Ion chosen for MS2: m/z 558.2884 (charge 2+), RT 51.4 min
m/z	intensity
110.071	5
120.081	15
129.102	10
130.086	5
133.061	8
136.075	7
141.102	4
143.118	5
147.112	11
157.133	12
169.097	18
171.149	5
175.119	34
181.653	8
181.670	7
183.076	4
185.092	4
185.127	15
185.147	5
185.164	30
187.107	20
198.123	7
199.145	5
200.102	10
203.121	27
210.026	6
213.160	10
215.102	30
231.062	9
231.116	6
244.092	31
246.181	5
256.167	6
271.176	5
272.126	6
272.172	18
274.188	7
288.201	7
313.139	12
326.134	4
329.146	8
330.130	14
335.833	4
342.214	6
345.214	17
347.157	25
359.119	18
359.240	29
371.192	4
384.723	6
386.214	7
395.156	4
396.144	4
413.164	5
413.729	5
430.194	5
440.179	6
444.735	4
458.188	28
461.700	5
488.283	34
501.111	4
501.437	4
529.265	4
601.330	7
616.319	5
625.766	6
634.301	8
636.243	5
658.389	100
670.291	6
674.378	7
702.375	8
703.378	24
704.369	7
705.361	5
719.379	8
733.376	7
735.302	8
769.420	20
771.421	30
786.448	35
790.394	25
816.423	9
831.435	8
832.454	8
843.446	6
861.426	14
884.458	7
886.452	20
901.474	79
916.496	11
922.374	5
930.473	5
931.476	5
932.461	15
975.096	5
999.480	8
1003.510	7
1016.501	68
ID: VDDQVAEAIR (prob. 0.99)
Formula: C46H78N14O18; Intensity explained: 46%; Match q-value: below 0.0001; Neutral mass: 1114.562 Da; Order taken from the database: V5-A6
Identified fragments:
y1: 175.119
y2: 288.201
y3: 359.240
y4: 488.283
y6: 658.389
y7: 786.448
y8: 901.474
y9: 1016.501
b2: 215.102
b3: 330.130
b4: 458.188
y2-NH3: 271.176
y3-NH3: 342.214
y7-NH3: 769.420
y7-H2O++: 384.723
y9-NH3: 999.480
b4-H2O: 440.179
a2: 187.107
a4: 430.194
DD internal: 231.062
DQ internal: 244.092
AEA internal: 272.126
DDQ internal: 359.119
VAEA internal: 371.192
Likely co-fragmented peptide: LAAAGVC(cam)AEVR [z=2] - b2 185.127, b3 256.167, y2 274.188, y5 634.301, y8 861.426, y9 932.461

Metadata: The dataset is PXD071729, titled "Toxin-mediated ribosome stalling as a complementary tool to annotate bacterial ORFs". The sample originates from Mycobacterium tuberculosis H37Rv. Protein digestion was performed with trypsin. The mass spectrometer was Orbitrap Eclipse.